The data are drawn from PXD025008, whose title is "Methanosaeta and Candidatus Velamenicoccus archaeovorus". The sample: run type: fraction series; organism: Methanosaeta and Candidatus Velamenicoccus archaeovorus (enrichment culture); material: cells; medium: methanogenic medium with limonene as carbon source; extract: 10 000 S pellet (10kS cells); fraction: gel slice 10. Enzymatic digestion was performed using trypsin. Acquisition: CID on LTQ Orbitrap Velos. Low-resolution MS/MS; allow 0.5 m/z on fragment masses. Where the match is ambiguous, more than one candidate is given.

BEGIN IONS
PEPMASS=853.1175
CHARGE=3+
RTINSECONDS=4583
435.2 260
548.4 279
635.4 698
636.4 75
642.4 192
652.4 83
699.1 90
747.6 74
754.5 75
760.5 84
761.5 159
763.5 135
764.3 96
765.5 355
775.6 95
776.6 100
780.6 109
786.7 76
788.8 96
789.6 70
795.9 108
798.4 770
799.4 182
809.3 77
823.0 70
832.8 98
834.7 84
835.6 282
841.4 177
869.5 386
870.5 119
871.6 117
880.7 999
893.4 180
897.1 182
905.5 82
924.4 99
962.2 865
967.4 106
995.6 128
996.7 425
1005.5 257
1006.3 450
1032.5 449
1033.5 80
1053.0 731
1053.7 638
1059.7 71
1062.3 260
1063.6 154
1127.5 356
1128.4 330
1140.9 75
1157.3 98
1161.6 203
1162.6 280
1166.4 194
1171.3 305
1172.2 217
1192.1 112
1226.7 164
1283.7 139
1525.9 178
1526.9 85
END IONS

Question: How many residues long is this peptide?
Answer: 23 residues.

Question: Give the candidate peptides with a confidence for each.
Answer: IIINPTIGALGYGLEYAYSIMER
ID confidence: firm, 99%

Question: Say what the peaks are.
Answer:
ion	m/z
y3	435.2
y4	548.4
y5	635.4
y5 isotope	636.4
b13^2	642.4
b6	652.4
b14^2	699.1
b15-H2O^2	754.5
b15^2	763.5
b7	765.5
y13^2	776.6
y6	798.4
y6 isotope	799.4
y7	869.5
y7 isotope	870.5
b17^2	880.7
y16^2	897.1
b18^2	962.2
b19-H2O^2	996.7
b19^2	1005.5
y8	1032.5
y8 isotope	1033.5
y19^2 or b20-H2O^2	1053.0
b20^2	1062.3
b11	1063.6
b21^2	1127.5
y21-H2O^2	1157.3
y9	1161.6
y21^2	1166.4
b22^2	1192.1
b12	1226.7
b13	1283.7
b15	1525.9
b15 isotope	1526.9

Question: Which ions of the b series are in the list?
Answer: b6, b7, b11, b12, b13, b14, b15, b17, b18, b19, b20, b21 and b22.

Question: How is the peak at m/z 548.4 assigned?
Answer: The peak at m/z 548.4 is assigned to y4, which represents the last 4 residues (IMER), charge 1+.